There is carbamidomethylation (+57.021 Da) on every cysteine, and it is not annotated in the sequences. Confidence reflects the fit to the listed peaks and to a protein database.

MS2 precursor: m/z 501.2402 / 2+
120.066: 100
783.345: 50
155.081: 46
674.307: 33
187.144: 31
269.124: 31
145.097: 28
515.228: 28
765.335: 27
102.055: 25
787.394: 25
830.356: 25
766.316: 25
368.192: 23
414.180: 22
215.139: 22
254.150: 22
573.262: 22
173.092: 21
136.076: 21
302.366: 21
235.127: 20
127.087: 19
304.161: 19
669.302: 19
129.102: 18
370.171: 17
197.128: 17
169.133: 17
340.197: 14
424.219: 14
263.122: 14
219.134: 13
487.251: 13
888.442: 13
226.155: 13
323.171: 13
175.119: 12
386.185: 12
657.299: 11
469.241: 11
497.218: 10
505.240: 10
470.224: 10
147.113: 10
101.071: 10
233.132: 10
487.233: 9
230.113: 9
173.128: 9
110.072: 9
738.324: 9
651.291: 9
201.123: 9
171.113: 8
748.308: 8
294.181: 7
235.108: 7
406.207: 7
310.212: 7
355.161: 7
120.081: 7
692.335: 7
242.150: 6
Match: GPVCTPGNVT
Estimated confidence: very strong, 99%
Modified residues: only the fixed ones; Calculated monoisotopic mass: 1000.4648 Da; Share of listed intensity explained: 52%; Cleavages seen: 7 of 9; Neutral mass: 1000.466 Da; Cleavage: one end was not made by the enzyme
Peaks accounted for: 102.06 y1-H2O, 120.07 y1, 127.09 a2, 155.08 b2, 169.13 int(PV-CO), 197.13 int(PV), 201.12 y2-H2O, 219.13 y2, 226.16 a3, 254.15 b3, 269.12 int(PGN), 368.19 int(PGNV), 370.17 int(TPGN), 386.19 a4, 414.18 b4, 469.24 y5-H2O, 470.22 y5-NH3, 487.23 a5, 487.25 y5, 497.22 b5-H2O, 515.23 b5, 651.29 b7-H2O, 669.30 b7, 765.34 b8-H2O, 766.32 b8-NH3, 783.35 b8

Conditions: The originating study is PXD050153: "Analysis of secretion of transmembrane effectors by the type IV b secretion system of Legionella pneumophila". The biological material was derived from Legionella pneumophila. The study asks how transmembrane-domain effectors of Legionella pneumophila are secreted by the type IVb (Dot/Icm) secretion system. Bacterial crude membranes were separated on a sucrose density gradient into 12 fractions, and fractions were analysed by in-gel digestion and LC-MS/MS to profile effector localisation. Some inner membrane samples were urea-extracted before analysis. The digesting enzyme was trypsin. Acquisition: HCD on Q Exactive.